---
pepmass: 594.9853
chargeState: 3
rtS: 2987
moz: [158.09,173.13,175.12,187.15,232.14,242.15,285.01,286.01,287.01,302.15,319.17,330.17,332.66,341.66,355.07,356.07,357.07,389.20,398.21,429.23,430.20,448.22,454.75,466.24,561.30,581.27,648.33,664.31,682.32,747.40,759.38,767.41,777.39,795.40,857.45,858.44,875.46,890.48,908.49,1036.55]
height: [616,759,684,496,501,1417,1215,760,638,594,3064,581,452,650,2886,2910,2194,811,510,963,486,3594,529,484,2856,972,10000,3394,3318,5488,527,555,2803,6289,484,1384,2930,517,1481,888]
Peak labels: 175.12 is y1 | 232.14 is y2 | 319.17 is y3 | 448.22 is y4 | 561.30 is y5 | 648.33 is y6 | 747.40 is y7 | 875.46 is y8 | 466.24 is b4 | 581.27 is b5 | 682.32 is b6 | 341.66 is b6++ | 795.40 is b7 | 398.21 is b7++ | 908.49 is b8 | 454.75 is b8++ | 1036.55 is b9 | 158.09 is y1-NH3 | 302.15 is y3-NH3 | 857.45 is y8-H2O | 858.44 is y8-NH3 | 429.23 is y8-H2O++ | 664.31 is b6-H2O | 332.66 is b6-H2O++ | 777.39 is b7-H2O | 389.20 is b7-H2O++ | 890.48 is b8-H2O | 767.41 is a7 | 242.15 is int QL | 330.17 is int LDT
Sequence: HSQLDTLIQVSIESGR
Posterior probability: 99%
Mods: none | Chemical formula: C75H127N23O27 | Calculated mass: 1781.9272 Da | Precursor error: +3.9 ppm | Precursor neutral mass: 1781.934 Da | Residues the ladder does not order: H1-L4

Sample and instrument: The sample material stems from Homo sapiens. Spectra were acquired by HCD fragmentation.